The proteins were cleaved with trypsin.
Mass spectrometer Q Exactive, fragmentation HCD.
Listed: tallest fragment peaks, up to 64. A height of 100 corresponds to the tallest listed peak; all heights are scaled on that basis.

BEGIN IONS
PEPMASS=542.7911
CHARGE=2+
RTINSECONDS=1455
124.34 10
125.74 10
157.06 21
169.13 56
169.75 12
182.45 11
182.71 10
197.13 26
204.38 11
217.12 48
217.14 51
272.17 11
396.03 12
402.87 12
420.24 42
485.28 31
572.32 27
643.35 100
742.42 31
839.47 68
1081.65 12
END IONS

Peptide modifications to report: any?
No, nothing to report.

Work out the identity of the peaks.
mz,ion
485.28,y4
572.32,y5
643.35,y6
742.42,y7
839.47,y8
420.24,y8(2+)
157.06,b2-H2O
169.13,internal PV-CO
197.13,internal PV

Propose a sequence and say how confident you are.
SSAPVASPNVR 99%

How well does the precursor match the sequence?
Calculation gives m/z 542.7909, hence an error of +0.3 ppm.

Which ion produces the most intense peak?
At m/z 643.35 the ion is y6, which denotes the last 6 residues (ASPNVR), charge 1+.

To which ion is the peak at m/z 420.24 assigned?
The signal at m/z 420.24 is annotated y8(2+): the last 8 residues (PVASPNVR), charge 2+.

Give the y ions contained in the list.
y4, y5, y6, y7 and y8.